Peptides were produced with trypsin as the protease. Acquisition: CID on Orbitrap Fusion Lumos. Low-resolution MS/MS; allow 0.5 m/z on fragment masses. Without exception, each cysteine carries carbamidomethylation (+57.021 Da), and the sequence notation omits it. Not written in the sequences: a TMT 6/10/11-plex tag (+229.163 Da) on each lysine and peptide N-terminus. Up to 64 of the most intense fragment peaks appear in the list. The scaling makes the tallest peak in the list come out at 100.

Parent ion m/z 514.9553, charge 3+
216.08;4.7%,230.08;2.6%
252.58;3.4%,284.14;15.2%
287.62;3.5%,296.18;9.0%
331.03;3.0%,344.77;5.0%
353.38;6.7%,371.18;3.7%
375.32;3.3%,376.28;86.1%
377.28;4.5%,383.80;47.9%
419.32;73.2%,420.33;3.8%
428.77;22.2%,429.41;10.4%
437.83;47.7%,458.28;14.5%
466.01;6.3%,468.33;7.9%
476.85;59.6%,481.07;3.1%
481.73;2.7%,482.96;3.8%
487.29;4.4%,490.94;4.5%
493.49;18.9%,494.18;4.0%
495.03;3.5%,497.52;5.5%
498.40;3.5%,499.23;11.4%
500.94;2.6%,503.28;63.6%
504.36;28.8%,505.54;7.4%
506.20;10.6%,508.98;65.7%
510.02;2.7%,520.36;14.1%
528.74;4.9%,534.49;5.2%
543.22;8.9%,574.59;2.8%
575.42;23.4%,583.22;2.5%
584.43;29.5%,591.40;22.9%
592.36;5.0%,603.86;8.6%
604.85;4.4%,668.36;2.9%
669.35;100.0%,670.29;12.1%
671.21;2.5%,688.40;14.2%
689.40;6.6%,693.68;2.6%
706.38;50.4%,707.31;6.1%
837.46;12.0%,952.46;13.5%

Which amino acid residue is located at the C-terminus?
It is lysine (K).

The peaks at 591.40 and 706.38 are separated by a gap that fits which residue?
The spacing of 114.98 matches aspartate (D), whose residue mass is 115.03.

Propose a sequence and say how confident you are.
1. IDPNPADSQK | 99%

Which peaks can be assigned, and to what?
y3++ at 296.18, y1 at 376.28, y1 13C at 377.28, b5++ at 383.80, b6++ at 419.32, y6-H2O++ at 428.77, y6++ at 437.83, b2 at 458.28, b7++ at 476.85, y2-NH3 at 487.29, y2 at 504.36, y2 13C at 505.54, parent-H2O+++ at 508.98, b8++ at 520.36, y8++ at 543.22, b9-H2O++ at 575.42, b9++ at 584.43, y3 at 591.40, y3 13C at 592.36, b4 at 669.35, b4 13C at 670.29, y4-H2O at 688.40, y4 at 706.38, y4 13C at 707.31, b6 at 837.46, b7 at 952.46